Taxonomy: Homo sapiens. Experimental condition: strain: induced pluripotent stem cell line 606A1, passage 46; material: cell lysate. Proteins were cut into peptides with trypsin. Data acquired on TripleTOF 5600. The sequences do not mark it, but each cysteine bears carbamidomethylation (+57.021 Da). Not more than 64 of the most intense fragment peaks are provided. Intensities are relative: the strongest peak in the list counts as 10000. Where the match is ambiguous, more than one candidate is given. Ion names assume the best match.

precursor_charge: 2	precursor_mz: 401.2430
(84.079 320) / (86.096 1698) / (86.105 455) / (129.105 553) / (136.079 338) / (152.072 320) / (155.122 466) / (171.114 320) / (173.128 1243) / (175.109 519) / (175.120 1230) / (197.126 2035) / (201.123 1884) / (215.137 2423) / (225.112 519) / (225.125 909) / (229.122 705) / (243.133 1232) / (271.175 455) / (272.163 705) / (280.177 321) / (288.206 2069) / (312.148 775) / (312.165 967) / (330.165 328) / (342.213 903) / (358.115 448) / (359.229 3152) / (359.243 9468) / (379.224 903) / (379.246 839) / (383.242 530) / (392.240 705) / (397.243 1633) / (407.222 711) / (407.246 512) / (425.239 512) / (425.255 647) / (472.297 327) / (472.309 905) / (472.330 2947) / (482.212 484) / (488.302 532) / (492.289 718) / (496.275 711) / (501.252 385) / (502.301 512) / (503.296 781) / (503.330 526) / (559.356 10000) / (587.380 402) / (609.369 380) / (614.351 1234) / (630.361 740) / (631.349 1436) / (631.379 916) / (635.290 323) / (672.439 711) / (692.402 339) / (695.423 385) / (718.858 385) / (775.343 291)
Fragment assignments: 175.120 [y1] | 288.206 [y2] | 359.243 [y3] | 472.330 [y4] | 559.356 [y5] | 280.177 [y5^2] | 672.439 [y6] | 243.133 [b2] | 330.165 [b3] | 271.175 [y2-NH3] | 342.213 [y3-NH3] | 225.125 [b2-H2O] | 425.239 [b4-H2O] | 496.275 [b5-H2O] | 609.369 [b6-H2O] | 215.137 [a2] | 392.240 [parent-H2O^2] | 173.128 [internal-LS-CO] | 201.123 [internal-LS] | 272.163 [internal-SIA] | 86.096 [L/I immonium]
Rank 1: ELSIAIR
Estimated confidence: high
Other possibilities: none
Mods: none | Elemental formula: C35H64N10O11 | Precursor error: -5.2 ppm | Bonds covered: 6 of 6 | Observed mass: 800.471 Da